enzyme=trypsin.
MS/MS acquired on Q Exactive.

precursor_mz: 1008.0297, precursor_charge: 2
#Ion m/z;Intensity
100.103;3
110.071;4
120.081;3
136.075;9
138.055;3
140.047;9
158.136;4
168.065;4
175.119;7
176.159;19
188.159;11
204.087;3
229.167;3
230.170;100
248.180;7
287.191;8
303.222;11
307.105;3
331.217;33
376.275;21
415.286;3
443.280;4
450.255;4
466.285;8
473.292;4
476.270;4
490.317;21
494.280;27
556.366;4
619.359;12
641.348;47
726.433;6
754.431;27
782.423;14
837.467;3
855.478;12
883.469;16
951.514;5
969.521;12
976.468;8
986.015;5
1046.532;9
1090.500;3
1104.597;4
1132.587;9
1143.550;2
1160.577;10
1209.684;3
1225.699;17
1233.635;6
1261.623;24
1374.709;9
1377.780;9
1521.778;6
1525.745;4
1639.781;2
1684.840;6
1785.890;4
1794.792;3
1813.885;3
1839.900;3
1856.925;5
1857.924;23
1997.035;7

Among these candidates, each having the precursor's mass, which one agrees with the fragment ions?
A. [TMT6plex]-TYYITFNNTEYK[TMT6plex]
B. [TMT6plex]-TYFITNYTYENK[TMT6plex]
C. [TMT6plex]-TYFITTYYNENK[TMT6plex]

It is B, [TMT6plex]-TYFITNYTYENK[TMT6plex].

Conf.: 99%
What each peak is:
230.170 → cleaved tag
641.348 → b3
331.217 → b1
494.280 → b2
754.431 → b4
1261.623 → y8
490.317 → y2
376.275 → y1
883.469 → y5
782.423 → y4
969.521 → b6
855.478 → b5
619.359 → y3
303.222 → a1
1160.577 → y7
1046.532 → y6
1132.587 → b7
1374.709 → y9
136.075 → imm. Y
466.285 → a2
1684.840 → y11
726.433 → a4
1521.778 → y10
1233.635 → b8
951.514 → b6-H2O
473.292 → y2-NH3
476.270 → b2-H2O
1104.597 → a7
1525.745 → b10
120.081 → imm. F
837.467 → b5-H2O
1639.781 → b11
1143.550 → y7-NH3